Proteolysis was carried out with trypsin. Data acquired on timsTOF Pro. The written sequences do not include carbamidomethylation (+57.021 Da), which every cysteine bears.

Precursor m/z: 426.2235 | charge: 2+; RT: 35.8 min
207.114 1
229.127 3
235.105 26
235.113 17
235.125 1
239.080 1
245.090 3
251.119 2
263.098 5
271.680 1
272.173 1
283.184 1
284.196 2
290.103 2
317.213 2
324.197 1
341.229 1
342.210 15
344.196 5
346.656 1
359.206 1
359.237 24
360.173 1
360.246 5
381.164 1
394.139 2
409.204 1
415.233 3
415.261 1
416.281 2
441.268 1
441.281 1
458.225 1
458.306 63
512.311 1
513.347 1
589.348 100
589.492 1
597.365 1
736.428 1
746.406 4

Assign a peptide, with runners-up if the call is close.
- DFMVLAR, probability 0.99

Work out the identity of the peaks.
- 229.127: y2-NH3
- 235.105: a2
- 245.090: b2-H2O
- 263.098: b2
- 284.196: int(VLA)
- 341.229: y3-H2O
- 342.210: y3-NH3
- 344.196: int(MVL)
- 359.237: y3
- 394.139: b3
- 415.233: int(MVLA)
- 441.281: y4-NH3
- 458.306: y4
- 589.348: y5
- 736.428: y6

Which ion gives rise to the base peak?
The ion at m/z 589.348 is y5, corresponding to the last 5 residues (MVLAR), charge 1+.

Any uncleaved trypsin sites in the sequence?
No, none.

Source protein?
Acetylornithine aminotransferase 2 (argD2, Q9A652), residues 352 to 358.